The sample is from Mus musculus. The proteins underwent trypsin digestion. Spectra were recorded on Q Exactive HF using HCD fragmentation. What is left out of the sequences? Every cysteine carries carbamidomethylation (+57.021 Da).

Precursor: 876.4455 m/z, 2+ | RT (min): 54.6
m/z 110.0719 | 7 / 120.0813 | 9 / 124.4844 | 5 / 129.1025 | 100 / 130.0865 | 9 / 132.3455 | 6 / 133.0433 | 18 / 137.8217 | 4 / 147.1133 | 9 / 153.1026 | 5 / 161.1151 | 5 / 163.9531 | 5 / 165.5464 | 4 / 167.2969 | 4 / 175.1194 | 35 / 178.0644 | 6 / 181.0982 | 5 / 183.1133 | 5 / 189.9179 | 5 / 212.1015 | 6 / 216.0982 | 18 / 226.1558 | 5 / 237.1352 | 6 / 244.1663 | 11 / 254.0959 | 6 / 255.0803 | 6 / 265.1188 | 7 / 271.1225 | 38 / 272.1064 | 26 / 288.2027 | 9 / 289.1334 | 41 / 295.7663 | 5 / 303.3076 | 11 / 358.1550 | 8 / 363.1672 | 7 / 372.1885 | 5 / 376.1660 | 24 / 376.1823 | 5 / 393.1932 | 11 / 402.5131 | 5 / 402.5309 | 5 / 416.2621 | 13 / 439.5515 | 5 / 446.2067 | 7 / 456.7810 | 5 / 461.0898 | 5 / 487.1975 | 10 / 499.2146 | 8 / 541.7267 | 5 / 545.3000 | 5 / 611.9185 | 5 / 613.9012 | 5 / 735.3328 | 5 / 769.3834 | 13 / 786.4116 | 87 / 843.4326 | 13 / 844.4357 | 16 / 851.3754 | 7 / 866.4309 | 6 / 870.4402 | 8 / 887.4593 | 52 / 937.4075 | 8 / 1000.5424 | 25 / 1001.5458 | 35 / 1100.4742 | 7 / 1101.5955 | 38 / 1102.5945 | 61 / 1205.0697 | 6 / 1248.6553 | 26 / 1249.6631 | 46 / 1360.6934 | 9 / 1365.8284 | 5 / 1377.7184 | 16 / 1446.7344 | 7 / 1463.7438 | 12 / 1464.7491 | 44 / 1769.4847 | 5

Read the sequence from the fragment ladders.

Precursor record: m/z 876.4455 | charge 2+ | neutral mass 1750.876 Da.

Here is the y series, read from the C-terminus and starting from water plus a proton (19.018):
y1 175.1194: +156.1016 = R
y2 288.2027: +113.0833 = L/I
y3 416.2621: +128.0594 = Q
y4 545.3000: +129.0379 = E
y? 786.4116: +241.1116 = a stretch that the mass alone does not identify
y? 887.4593: +101.0477 = T
y? 1000.5424: +113.0831 = L/I
y? 1101.5955: +101.0531 = T
y? 1248.6553: +147.0598 = F
y? 1463.7438: +215.0885 = a gap that fits N + T, or Q + S (order open)
Subtracting the last y ion from MH+: 288.14 = a gap that fits C(+57.02) + K (order open)

b ladder as read from the N-terminus, with a proton (1.007) as the base:
b2 289.1334: +288.1261 = a gap that fits C(+57.02) + K (order open)
b3 376.1660: +87.0326 = S

Across the two ladders, b 376.1660 to the complement of y 1248.6553: 128.07 = Q

These steps get as far as [288.1261 Da]SQFTLT[241.1116 Da]EQLR, leaving the gaps open. L is written for L/I.

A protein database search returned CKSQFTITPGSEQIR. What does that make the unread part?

C(+57.02)K accounts for the 288.1261 gap (calc. 288.126).
PGS accounts for the 241.1116 gap (calc. 241.106).
The whole peptide comes to 1750.867 Da, against 1750.876 measured.

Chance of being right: 99%
Labelled peaks: imm. F at 120.0813 | a1 at 133.0433 | y1 at 175.1194 | int. SQ at 216.0982 | b2-H2O at 271.1225 | b2-NH3 at 272.1064 | y2 at 288.2027 | b2 at 289.1334 | b3-H2O at 358.1550 | int. SQF at 363.1672 | b3 at 376.1660 | y3 at 416.2621 | b4-NH3 at 487.1975 | int. PGSEQ at 499.2146 | y4 at 545.3000 | y7-NH3 at 769.3834 | y7 at 786.4116 | y8-NH3 at 870.4402 | y8 at 887.4593 | y9 at 1000.5424 | y10 at 1101.5955 | y11 at 1248.6553 | y13-NH3 at 1446.7344 | y13 at 1463.7438